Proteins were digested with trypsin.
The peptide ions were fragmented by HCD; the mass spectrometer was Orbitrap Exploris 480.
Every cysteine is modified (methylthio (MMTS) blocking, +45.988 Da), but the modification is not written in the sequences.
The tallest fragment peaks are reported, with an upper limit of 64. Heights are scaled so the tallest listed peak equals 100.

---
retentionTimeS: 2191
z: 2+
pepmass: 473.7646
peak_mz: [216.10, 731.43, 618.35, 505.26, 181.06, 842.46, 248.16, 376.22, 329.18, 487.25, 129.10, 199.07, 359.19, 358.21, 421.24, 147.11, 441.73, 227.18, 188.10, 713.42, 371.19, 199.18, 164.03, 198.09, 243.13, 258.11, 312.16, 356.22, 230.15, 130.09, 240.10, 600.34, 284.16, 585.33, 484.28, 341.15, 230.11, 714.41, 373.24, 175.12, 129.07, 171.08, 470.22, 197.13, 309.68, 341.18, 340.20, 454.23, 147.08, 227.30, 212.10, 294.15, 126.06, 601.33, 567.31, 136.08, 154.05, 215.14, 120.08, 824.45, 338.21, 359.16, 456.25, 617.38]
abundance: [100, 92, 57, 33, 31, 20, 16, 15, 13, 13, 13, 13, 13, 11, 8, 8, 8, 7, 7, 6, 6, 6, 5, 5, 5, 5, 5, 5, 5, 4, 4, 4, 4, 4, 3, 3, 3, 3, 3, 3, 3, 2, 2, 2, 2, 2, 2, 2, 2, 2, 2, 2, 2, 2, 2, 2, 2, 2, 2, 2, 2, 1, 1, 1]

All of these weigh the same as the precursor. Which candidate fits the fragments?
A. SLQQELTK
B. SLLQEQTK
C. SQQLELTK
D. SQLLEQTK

D fits best.

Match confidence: 0.99
Labelled peaks:
129.10  y1-H2O
130.09  y1-NH3
147.11  y1
188.10  a2
198.09  b2-H2O
199.07  b2-NH3
199.18  LL-CO internal
212.10  QT-H2O internal
215.14  LE-CO internal
216.10  b2
227.18  LL internal
230.11  QT internal
230.15  y2-H2O
240.10  EQ-H2O internal
243.13  LE internal
248.16  y2
258.11  EQ internal
309.68  y5(2+)
312.16  b3-NH3
329.18  b3
338.21  LLE-H2O internal
341.15  EQT-H2O internal
356.22  LLE internal
358.21  y3-H2O
359.16  EQT internal
359.19  y3-NH3
371.19  LEQ internal
376.22  y3
421.24  y7-H2O(2+)
484.28  QLLE internal
487.25  y4-H2O
505.26  y4
600.34  y5-H2O
601.33  y5-NH3
618.35  y5
713.42  y6-H2O
714.41  y6-NH3
731.43  y6
842.46  y7-NH3